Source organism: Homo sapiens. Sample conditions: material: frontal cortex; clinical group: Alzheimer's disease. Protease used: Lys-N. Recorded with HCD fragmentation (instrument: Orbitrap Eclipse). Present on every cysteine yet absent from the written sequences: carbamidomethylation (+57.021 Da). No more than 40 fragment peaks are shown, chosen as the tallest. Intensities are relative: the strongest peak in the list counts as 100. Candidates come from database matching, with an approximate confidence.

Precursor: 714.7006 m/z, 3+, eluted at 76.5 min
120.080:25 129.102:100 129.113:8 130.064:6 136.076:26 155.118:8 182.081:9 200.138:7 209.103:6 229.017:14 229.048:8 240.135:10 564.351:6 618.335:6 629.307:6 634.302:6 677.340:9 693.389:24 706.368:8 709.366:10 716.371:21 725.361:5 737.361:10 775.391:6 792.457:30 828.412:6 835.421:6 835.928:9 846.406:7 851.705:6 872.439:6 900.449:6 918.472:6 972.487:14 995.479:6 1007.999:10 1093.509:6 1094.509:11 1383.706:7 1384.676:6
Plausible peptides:
* KASWSSLSMDEKVELYRI 90%
Mods: none | Chemical formula: C95H152N24O30S | Theoretical neutral mass: 2141.0827 Da | Precursor mass error: -1.3 ppm | Protein: Cytochrome c oxidase subunit 4 isoform 1, mitochondrial (COX4I1, P13073) | Position in protein: 67-84 | Species: Homo sapiens | Order taken from the database: K1-A2, S3-W4, S5-D10, E11-K12, Y16-I18
Assigned peaks:
120.080 25 n/a
129.102 100 n/a
129.113 8 immonium R
130.064 6 n/a
136.076 26 immonium Y
155.118 8 n/a
182.081 9 n/a
200.138 7 b2
209.103 6 n/a
229.017 14 n/a
229.048 8 n/a
240.135 10 n/a
564.351 6 y4
618.335 6 n/a
629.307 6 b6-H2O
634.302 6 n/a
677.340 9 n/a
693.389 24 y5
706.368 8 n/a
709.366 10 n/a
716.371 21 n/a
725.361 5 b13++
737.361 10 n/a
775.391 6 n/a
792.457 30 y6
828.412 6 n/a
835.421 6 y14++
835.928 9 y14++ iso1
846.406 7 b15++
851.705 6 n/a
872.439 6 n/a
900.449 6 n/a
918.472 6 n/a
972.487 14 n/a
995.479 6 n/a
1007.999 10 n/a
1093.509 6 b10
1094.509 11 n/a
1383.706 7 n/a
1384.676 6 n/a